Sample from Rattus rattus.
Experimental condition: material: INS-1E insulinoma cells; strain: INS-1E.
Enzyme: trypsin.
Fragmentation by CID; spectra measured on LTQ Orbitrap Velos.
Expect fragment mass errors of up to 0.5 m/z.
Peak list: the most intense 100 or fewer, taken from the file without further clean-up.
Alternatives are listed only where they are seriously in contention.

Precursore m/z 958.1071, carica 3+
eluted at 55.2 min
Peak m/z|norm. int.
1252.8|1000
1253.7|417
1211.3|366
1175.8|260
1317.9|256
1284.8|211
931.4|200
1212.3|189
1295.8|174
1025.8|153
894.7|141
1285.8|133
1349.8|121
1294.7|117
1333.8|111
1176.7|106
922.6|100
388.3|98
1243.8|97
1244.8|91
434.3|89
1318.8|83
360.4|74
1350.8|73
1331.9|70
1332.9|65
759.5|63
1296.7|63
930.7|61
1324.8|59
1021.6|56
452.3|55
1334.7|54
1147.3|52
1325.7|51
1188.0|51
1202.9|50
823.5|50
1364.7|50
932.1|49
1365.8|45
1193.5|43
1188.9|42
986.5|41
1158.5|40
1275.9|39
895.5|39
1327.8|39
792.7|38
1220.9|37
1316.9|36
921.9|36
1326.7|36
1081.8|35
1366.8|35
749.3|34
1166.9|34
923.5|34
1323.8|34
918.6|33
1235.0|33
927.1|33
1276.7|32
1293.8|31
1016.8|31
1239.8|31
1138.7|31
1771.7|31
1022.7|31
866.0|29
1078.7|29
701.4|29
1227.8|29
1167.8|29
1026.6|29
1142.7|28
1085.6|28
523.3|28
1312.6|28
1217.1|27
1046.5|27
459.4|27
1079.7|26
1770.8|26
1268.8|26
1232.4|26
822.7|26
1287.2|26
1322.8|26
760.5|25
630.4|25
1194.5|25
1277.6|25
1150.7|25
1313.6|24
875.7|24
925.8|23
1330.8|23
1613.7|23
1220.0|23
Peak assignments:
y4: 434.3
y15 2+: 866.0
y16 2+: 894.7
y18 2+: 1025.8
y21 2+: 1175.8
y22 2+: 1211.3
b1: 452.3
b2: 523.3
b6: 986.5
b7: 1085.6
b8: 1142.7
b22 2+: 1349.8
y6-H2O: 701.4
y9-NH3: 1046.5
y10-NH3: 1193.5
y11-NH3: 1294.7
y10-NH3 M+1: 1194.5
Top candidate: [iTRAQ8plex]-M[Oxidation]AGNEYVGFSNATFQSERESGDR (confidence 99%)
PTMs: an iTRAQ 8-plex tag on the N-terminus and oxidation on M1
Monoisotopic mass: 2871.3037 Da
Error: -1.5 ppm
Share of listed intensity explained: 21%